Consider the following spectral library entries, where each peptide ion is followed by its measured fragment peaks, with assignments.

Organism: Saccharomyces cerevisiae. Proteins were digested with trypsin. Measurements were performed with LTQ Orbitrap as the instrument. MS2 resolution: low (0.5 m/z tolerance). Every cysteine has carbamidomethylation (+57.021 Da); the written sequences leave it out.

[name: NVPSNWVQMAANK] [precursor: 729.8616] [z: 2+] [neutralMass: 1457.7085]
Mass      Abundance Ion
614.28    2         y_11-H2O++
614.94    2
623.43    100       y_11++
624.41    1
662.28    1
672.82    1
686.09    1
686.75    2
698.06    2
700.51    2
701.52    8
702.66    2
706.04    1
707.76    1
709.91    1
711.10    5
712.34    8
713.73    3
714.64    2
715.81    3
716.78    2
717.52    2
718.33    1
719.43    1
720.17    3
761.47    2
947.50    1
1127.56   1         b_10+
1198.60   1         b_11+
1245.55   21        y_11+
Probability: 99%

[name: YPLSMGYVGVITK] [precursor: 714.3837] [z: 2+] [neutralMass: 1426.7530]
Mass      Abundance Ion
517.48    15        y_5+
616.53    14        y_6+
626.53    14
632.83    45        y_12++
641.70    11
642.50    14
648.86    13
659.08    11
668.55    13
669.69    18
678.12    18
681.68    19
683.16    20
683.98    14
685.39    23
686.51    18
688.99    14
690.04    30
690.74    18
691.62    14
692.40    14
693.55    28
694.70    21
695.46    48
696.27    100
697.25    40
698.13    47
699.59    45
701.09    40
702.10    66
702.91    13
703.56    32
704.74    56
705.63    32
762.34    13
779.53    15        y_7+
836.52    52        y_8+
967.60    29        y_9+
1054.53   55        y_10+
1167.57   24        y_11+
Probability: 99%

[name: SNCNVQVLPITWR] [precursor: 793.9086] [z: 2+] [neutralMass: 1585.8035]
Mass      Abundance Ion
462.36    17        y_3+
557.60    4
558.33    8         b_5-NH3+ or y_4-NH3+
575.28    18        b_5+ or y_4+
672.53    100       y_5+
685.67    7
693.37    9         y_11++
695.05    4
703.32    5         b_6+
729.51    4
750.67    6         y_12++
751.71    6
757.09    4
764.69    5
766.32    5
767.47    7         y_6-H2O+
768.48    13        y_6-NH3+
769.89    8
771.31    5
772.54    6
774.91    9
775.61    26
776.67    14
777.79    15
778.64    7
779.72    8
780.63    9
781.84    19
784.16    13
785.52    58        y_6+
863.74    5
880.26    6
881.32    8
884.75    17        y_7+
897.76    18
898.52    24        b_8-NH3+
915.44    30        b_8+
1012.75   45        y_8+
1111.75   5         y_9+
1125.62   14        b_10+
Probability: 99%